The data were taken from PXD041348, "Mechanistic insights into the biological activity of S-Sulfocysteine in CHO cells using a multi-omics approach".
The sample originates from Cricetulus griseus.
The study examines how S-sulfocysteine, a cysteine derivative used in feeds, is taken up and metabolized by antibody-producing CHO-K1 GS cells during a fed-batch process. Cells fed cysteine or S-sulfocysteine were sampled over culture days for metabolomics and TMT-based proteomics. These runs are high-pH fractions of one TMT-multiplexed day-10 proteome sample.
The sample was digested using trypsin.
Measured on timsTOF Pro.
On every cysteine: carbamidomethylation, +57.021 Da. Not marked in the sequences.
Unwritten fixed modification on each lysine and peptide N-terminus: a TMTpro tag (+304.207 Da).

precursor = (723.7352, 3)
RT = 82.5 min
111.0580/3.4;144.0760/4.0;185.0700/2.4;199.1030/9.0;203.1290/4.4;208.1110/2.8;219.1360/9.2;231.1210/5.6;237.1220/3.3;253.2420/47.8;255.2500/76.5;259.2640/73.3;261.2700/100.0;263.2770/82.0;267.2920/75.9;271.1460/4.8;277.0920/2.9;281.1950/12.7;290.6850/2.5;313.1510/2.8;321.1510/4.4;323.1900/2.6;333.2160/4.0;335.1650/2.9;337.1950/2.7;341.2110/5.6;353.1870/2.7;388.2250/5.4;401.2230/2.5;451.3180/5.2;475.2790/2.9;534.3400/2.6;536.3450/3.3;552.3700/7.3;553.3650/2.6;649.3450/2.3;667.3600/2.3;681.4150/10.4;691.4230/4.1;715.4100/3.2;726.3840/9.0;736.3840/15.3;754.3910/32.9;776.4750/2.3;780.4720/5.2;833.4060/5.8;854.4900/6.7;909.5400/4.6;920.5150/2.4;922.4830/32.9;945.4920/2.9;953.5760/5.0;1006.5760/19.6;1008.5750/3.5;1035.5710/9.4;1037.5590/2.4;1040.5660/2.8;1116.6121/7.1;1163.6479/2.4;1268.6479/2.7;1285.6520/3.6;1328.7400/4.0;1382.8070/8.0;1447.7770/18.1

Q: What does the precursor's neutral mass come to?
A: Evaluating 3 × (m/z − 1.00728) gives 2168.184 Da.

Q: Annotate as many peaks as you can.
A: [(451.3180, "y1 +K"), (552.3700, "y2 +T"), (681.4150, "y3 +E"), (341.2110, "y3++"), (780.4720, "y4 +V"), (1006.5760, "y6 +PE"), (667.3600, "b4"), (754.3910, "b5 +S"), (922.4830, "b7 +PA"), (1035.5710, "b8 +I"), (1116.6121, "y7-H2O"), (475.2790, "b2-H2O"), (649.3450, "b4-H2O"), (736.3840, "b5-H2O")]

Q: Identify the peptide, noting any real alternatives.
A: STSSSPAIQPEVETK (99%)

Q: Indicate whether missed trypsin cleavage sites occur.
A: No site was missed.

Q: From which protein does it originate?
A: Large ribosomal subunit protein uL18m (I79_009787, G3HGP7), residues 32 to 46 (other genes whose proteins hold it: 1).

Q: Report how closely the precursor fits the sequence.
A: Against the calculated m/z of 723.7347, the error is +0.7 ppm.

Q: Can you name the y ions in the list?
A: y1, y2, y3, y4 and y6.